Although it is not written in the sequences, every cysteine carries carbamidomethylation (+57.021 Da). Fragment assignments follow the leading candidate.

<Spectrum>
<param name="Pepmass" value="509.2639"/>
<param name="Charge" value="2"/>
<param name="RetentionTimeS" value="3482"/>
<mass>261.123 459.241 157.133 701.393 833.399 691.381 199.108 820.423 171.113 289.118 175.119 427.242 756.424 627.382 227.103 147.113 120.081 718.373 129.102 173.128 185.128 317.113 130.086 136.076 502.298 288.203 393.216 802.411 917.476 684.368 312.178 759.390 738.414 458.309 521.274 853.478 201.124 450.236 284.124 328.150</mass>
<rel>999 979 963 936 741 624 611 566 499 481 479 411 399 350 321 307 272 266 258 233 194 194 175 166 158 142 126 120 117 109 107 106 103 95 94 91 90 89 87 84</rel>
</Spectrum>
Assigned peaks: y1 (175.119); y4 (502.298); y6 (718.373); y7 (833.399); b2 (185.128); a2 (157.133)
Best match: AIDSELVDR [99%]
Modified residues: none
Elemental formula: C42H72N12O17
Monoisotopic mass: 1016.5138 Da
Matched intensity: 21%
From protein: Exportin-T (XPOT, O43592)
Residues: 148-156
Organism: Homo sapiens
Observed mass: 1016.513 Da
Cleavage: one end was not made by the enzyme
Order taken from the database: A1-I2, S4-E5, L6-D8

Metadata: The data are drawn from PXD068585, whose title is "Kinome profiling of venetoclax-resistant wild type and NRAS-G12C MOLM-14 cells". The sample originates from Homo sapiens. Experimental condition: strain: MOLM-14; material: cells; genotype: NRAS G12C; extract: multiplexed kinase inhibitor bead enrichment. Digestion protease: trypsin. Fragmentation by HCD; spectra measured on Q Exactive HF.